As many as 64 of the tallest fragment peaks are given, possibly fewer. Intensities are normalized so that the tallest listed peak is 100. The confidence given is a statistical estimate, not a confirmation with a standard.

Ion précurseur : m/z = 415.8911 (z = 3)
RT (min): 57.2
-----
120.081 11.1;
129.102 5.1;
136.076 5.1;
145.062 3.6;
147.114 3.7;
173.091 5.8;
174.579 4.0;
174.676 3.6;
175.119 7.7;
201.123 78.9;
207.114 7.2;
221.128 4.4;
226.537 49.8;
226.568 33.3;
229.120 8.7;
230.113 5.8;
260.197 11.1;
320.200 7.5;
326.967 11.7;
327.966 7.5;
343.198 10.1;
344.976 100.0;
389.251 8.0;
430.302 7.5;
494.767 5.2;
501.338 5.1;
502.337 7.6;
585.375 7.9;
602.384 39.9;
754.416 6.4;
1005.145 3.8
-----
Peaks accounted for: 120.08: imm F | 389.25: y3 | 175.12: y1 | 502.34: y4 | 320.20: y5^2+ | 754.42: y6 | 494.77: y8^2+ | 145.06: b2
Plausible peptides:
- SGLSFDHILTR: 90%
Mods: none | Precursor error: +0.1 ppm | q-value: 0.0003 | Stretches of unproven order: S1-G2, S4-F5, L9-T10

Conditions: Species: Fomitopsis pinicola. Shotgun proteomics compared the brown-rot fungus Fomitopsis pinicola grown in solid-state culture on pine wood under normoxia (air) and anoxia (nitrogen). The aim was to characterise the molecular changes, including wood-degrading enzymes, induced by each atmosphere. Proteins were cut into peptides with trypsin. The instrument in this experiment was Orbitrap Exploris 480.